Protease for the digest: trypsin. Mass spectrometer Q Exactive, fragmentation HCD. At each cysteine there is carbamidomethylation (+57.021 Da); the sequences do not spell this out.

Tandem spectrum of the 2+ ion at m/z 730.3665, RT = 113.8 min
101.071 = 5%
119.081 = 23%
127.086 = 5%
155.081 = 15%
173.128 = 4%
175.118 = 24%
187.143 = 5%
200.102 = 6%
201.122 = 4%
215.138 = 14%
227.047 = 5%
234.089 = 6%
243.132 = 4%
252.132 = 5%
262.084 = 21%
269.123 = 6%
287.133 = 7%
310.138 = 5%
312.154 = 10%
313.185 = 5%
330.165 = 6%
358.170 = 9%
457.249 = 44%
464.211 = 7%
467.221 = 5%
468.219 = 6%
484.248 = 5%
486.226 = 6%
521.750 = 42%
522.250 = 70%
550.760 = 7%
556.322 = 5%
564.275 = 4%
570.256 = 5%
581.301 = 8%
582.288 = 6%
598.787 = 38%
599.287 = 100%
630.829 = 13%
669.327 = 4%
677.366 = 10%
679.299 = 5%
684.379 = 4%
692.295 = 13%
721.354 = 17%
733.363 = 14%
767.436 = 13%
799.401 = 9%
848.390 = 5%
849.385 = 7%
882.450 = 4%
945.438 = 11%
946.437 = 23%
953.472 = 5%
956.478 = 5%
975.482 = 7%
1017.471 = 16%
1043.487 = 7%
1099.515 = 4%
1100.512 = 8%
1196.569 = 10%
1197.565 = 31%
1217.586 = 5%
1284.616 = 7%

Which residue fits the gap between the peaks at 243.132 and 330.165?
Observed difference: 87.033. Matching residue: serine (S). Residue mass: 87.032.

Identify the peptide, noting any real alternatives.
EISIAM[+15.9949]DQVPANR (good, 90%)

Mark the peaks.
175.118,y1
457.249,y4
556.322,y5
684.379,y6
799.401,y7
946.437,y8
1017.471,y9
1217.586,y11
243.132,b2
330.165,b3
953.472,y9-CH4SO
312.154,b3-H2O
215.138,a2
721.354,prec-H2O 2+
101.071,Q immonium

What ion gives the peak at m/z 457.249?
What appears at m/z 457.249 is y4, namely the last 4 residues (PANR), charge 1+.

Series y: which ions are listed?
y1, y4, y5, y6, y7, y8, y9 and y11.